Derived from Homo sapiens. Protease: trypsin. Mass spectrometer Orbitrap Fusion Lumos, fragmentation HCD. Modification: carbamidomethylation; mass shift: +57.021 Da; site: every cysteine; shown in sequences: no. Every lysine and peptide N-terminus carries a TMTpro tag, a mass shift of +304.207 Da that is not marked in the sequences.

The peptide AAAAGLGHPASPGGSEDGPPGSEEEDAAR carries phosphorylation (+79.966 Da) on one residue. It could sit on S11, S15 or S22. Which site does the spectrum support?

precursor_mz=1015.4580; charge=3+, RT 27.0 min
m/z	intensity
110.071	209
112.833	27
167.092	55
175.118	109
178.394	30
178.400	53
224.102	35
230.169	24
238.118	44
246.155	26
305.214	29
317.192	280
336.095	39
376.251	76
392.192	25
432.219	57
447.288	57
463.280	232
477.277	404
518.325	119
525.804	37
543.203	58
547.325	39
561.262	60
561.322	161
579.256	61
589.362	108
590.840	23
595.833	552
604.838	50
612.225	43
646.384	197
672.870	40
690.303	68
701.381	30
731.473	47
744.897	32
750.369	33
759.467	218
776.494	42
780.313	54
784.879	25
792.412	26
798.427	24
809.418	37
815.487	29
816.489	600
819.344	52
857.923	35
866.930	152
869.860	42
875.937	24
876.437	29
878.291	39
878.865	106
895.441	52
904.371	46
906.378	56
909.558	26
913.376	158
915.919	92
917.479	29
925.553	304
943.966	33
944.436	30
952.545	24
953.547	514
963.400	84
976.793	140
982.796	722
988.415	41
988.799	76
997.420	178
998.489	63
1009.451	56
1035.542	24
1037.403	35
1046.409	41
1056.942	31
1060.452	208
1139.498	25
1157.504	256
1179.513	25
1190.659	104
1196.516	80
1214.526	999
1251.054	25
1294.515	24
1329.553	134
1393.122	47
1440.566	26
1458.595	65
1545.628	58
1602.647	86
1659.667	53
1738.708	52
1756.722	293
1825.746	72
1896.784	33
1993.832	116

ion(s): y18++ at 878.865, y16 at 1602.647 and y18 at 1756.722 | fits: S11 | does not fit: S15. When tested against y11 at 1157.504, y12 at 1214.526 and y18 at 1756.722, the placement at S11 holds and the placement at S22 does not. The position is S11, as in AAAAGLGHPAS(+79.97)PGGSEDGPPGSEEEDAAR.

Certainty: very strong, 99%
Assignments: y1 175.12, y2 246.16, y3 317.19, y4 432.22, y5 561.26, y6 690.30, y7 819.34, y8 906.38, y9 963.40, y10 1060.45, y11 1157.50, y11++ 579.26, y12 1214.53, y13 1329.55, y14 1458.60, y15 1545.63, y16 1602.65, y17 1659.67, y18 1756.72, y18++ 878.87, y21++ 1046.41, b1 376.25, b2 447.29, b3 518.33, b4 589.36, b5 646.38, b6 759.47, b7 816.49, b8 953.55, b8++ 477.28, b9++ 525.80, b10++ 561.32, b14++ 750.37, b17++ 915.92, b18++ 944.44, y11-H2O 1139.50, y12-H2O 1196.52, y18-H2O 1738.71, y18-H2O++ 869.86, y19-H3PO4 1825.75, y19-H3PO4++ 913.38, y20-H3PO4 1896.78, y21-H3PO4 1993.83, y21-H3PO4++ 997.42, y21-H2O++ 1037.40, y25-H3PO4++ 1179.51, b11-H3PO4 1190.66, b11-H3PO4++ 595.83, b13-H3PO4++ 672.87, b14-H3PO4++ 701.38, b15-H3PO4++ 744.90, b15-H2O++ 784.88, b16-H3PO4++ 809.42, b17-H3PO4++ 866.93, b18-H3PO4++ 895.44, b19-H3PO4++ 943.97, a6 731.47, a8 925.55, parent-H3PO4+++ 982.80, parent-H2O+++ 1009.45, internal PAS(+79.97) 336.10, internal PGGSED 543.20, imm. H 110.07, cleaved tag 305.21